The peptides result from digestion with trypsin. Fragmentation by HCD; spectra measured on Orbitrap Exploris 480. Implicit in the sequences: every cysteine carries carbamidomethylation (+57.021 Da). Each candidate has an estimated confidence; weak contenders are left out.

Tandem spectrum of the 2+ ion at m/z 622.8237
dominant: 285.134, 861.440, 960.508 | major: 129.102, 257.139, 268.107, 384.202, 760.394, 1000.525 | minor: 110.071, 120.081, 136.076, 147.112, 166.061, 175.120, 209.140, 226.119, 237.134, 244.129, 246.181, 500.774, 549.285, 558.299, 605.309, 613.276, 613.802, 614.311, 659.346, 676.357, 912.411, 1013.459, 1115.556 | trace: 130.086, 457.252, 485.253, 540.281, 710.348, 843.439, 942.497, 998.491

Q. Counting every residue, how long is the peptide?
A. Number of residues: 12.

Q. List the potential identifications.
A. FHVTTTTGGAPR
Confidence in the match: 0.99

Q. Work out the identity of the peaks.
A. 175.12 = y1; 457.25 = y5; 558.30 = y6; 659.35 = y7; 760.39 = y8; 861.44 = y9; 960.51 = y10; 549.29 = y11^2; 285.13 = b2; 384.20 = b3; 485.25 = b4; 942.50 = y10-H2O; 257.14 = a2; 614.31 = p-NH3^2; 209.14 = internal HV-CO; 226.12 = internal GAP; 237.13 = internal HV; 110.07 = Imm-H; 120.08 = Imm-F

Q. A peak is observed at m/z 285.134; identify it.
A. That peak, m/z 285.134, is b2: the first 2 residues (FH), charge 1+.